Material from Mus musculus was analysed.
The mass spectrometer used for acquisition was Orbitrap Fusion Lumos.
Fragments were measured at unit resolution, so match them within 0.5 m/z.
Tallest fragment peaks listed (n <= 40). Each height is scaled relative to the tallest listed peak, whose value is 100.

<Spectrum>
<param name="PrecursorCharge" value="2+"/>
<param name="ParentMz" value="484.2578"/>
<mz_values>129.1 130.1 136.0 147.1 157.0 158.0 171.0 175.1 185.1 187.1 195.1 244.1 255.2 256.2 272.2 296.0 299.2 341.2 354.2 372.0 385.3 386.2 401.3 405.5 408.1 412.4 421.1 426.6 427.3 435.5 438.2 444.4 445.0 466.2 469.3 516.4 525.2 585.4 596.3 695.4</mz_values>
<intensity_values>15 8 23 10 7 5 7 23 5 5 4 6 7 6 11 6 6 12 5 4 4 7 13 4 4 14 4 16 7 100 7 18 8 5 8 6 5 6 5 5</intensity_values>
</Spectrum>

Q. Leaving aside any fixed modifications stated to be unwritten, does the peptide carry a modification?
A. Yes. Present: phosphorylation on S7.

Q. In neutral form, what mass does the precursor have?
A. 966.501 Da. Working: subtract the proton mass 1.00728 from the m/z, then multiply by 2.

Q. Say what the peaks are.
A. 157.0: y1-H2O+ | 175.1: y1+ | 244.1: y2-H3PO4+ | 255.2: b3-H2O+ | 341.2: y3-H3PO4+ | 401.3: b4+ | 435.5: p-H3PO4++ | 469.3: y4-H3PO4+

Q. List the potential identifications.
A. KGSKKPS[Phospho]R - 0.99

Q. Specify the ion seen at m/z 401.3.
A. m/z 401.3 corresponds to b4+, i.e. the first 4 residues (KGSK), charge 1+.